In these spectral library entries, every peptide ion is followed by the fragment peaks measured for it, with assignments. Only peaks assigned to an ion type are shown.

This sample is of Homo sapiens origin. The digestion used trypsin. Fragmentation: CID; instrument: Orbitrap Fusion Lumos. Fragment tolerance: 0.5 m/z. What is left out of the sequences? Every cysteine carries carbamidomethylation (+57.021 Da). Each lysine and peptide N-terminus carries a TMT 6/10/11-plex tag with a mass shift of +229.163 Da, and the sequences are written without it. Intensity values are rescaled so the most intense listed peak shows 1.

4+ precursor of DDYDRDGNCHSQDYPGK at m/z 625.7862
• 265.82,0.152 y_3^2+
• 376.34,0.044 y_1
• 433.34,0.133 y_2
• 434.37,0.020 y_2 isotope
• 460.30,0.060 b_2
• 461.30,0.012 b_2 isotope
• 530.41,0.597 y_3
• 531.40,0.170 y_3 isotope
• 603.58,1.000 b_13^3+
• 657.94,0.550 b_14^3+
• 670.85,0.023 b_9^2+
• 681.40,0.087 y_15^3+
• 693.45,0.087 y_4
• 694.47,0.034 y_4 isotope
• 738.26,0.030 b_4
• 739.60,0.122 b_10^2+
• 782.80,0.021 b_11^2+
• 808.50,0.040 y_5
• 904.69,0.127 b_13^2+
• 986.37,0.224 b_14^2+
Certainty: almost certain, 99%